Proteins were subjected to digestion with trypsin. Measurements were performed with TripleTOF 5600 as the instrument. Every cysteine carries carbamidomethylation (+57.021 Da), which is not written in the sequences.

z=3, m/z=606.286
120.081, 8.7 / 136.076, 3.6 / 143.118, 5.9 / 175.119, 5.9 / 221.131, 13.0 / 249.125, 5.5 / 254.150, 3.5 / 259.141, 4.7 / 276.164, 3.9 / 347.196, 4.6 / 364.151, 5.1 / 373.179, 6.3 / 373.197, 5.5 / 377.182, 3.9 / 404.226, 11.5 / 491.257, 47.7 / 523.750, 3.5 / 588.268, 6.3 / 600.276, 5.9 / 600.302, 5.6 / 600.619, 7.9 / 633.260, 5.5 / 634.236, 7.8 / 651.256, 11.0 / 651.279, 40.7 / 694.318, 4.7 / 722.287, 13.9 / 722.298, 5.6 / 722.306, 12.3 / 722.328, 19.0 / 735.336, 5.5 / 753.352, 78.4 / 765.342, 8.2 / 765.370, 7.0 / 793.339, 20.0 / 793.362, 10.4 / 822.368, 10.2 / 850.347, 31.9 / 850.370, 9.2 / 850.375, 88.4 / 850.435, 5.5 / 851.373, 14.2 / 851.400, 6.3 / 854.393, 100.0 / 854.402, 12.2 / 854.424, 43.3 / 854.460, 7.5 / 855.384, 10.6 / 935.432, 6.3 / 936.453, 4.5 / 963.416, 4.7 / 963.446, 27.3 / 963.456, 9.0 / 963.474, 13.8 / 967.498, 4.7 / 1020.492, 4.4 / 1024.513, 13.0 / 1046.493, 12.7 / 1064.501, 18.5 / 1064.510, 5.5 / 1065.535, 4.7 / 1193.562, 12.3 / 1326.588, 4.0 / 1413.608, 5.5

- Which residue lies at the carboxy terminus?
  R = arginine.

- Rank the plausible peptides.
  #1 RSEYDAAGITFDSGATR, 0.99

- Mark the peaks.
  120.081 [immonium F], 136.076 [immonium Y], 175.119 [y1], 221.131 [int(TF-CO)], 249.125 [int(TF)], 259.141 [y2-NH3], 276.164 [y2], 347.196 [y3], 364.151 [int(TFD)], 373.179 [b3], 377.182 [y7^2], 404.226 [y4], 491.257 [y5], 523.750 [b10-H2O^2], 588.268 [y6-H2O], 600.276 [precursor-H2O^3], 600.619 [precursor-NH3^3], 633.260 [b5-H2O], 634.236 [b5-NH3], 651.279 [b5], 694.318 [a6], 722.306 [b6], 735.336 [y7-H2O], 753.352 [y7], 765.342 [a7], 793.339 [b7], 822.368 [y16-NH3^2], 850.370 [b8], 854.402 [y8], 963.456 [b9], 967.498 [y9], 1024.513 [y10], 1046.493 [b10-H2O], 1064.501 [b10], 1193.562 [b11-H2O], 1326.588 [b12], 1413.608 [b13]

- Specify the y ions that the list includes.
  y1, y2, y3, y4, y5, y7, y8, y9 and y10.

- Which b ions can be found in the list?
  b3, b5, b6, b7, b8, b9, b10, b12 and b13.